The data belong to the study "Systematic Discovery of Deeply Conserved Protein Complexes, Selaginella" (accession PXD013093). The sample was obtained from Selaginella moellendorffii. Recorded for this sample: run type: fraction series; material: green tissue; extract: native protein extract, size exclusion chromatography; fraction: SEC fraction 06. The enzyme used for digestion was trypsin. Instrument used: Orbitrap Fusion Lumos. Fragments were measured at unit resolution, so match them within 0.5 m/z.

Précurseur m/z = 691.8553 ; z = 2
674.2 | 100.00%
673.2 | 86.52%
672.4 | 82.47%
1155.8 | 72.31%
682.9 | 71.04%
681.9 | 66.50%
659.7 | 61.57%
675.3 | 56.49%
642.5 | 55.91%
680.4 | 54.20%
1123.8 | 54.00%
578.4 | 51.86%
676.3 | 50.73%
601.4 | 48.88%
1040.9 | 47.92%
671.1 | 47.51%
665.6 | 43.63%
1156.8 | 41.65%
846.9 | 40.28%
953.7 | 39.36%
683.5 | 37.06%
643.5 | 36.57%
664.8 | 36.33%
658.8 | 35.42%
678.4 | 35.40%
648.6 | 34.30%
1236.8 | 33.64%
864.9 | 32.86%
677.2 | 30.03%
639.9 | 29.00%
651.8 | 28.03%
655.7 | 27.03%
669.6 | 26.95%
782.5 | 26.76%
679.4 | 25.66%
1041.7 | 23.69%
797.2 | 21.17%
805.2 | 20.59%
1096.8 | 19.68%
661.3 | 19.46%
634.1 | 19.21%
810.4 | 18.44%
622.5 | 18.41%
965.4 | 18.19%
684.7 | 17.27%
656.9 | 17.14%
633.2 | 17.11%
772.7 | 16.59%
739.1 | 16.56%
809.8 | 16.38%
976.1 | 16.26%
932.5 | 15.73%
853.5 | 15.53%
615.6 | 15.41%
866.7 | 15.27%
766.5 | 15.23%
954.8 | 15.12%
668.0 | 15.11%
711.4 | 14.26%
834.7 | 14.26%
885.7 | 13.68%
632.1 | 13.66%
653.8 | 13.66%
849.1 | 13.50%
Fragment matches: 601.4 is y6; 672.4 is y7 +A; 809.8 is y8 +H; 866.7 is y9 +G; 953.7 is y10 +S; 1040.9 is y11 +S; 1155.8 is y12 +D; 578.4 is y12++; 642.5 is y13++ +Q; 711.4 is b7; 782.5 is b8 +A; 853.5 is b9 +A; 1123.8 is b12 +NGV; 1236.8 is b13 +L; 682.9 is parent-H2O++; 954.8 is y10 iso1; 1041.7 is y11 iso1; 1156.8 is y12 iso1
Sequence: VQDSSGHAANGVLK
Reliability: 0.99
Modifications: none | Error: +0.8 ppm | Share of listed intensity explained: 34% | Bond coverage: 11 of 13 | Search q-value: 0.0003 | Order taken from the database: N10-V12